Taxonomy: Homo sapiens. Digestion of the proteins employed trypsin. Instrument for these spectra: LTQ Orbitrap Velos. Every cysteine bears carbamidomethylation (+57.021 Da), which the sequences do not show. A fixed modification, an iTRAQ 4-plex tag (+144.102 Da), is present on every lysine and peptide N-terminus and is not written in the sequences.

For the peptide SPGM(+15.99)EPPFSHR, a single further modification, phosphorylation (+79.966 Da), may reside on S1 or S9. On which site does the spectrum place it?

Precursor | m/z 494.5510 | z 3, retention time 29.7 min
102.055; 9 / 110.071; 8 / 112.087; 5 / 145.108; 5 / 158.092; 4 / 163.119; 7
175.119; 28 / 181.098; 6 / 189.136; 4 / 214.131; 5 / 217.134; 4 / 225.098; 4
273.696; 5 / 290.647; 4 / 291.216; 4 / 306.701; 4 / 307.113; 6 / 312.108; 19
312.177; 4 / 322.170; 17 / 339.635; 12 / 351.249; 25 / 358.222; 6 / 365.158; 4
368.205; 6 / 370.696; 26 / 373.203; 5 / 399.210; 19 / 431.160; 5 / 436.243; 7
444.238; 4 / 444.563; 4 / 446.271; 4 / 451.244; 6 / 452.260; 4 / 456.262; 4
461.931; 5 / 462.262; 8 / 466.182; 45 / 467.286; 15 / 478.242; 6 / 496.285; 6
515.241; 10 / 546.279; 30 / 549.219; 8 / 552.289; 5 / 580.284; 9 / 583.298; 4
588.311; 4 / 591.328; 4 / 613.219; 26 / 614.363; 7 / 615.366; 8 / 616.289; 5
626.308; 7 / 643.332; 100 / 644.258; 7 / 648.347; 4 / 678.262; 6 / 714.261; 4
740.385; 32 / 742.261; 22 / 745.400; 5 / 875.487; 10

Evidence: y4 at 546.279, y5 at 643.332 and y6 at 740.385. Fits S1. Does not fit S9. The site turns out to be S1: S(+79.97)PGM(+15.99)EPPFSHR.

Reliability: 99%
Explained peaks: immonium E (102.055) | immonium H (110.071) | immonium R-NH3 (112.087) | whole tag (145.108) | y1-NH3 (158.092) | y1 (175.119) | SH internal (225.098) | b1 (312.108) | y2 (312.177) | y5 2+ (322.170) | b3-H3PO4 (368.205) | y6 2+ (370.696) | y3 (399.210) | PGM(+15.99)E internal (431.160) | b3 (466.182) | b4-H3PO4 (515.241) | y4 (546.279) | b4-CH4SO (549.219) | b4 (613.219) | y5-NH3 (626.308) | y5 (643.332) | b5-CH4SO (678.262) | a5 (714.261) | y6 (740.385) | b5 (742.261)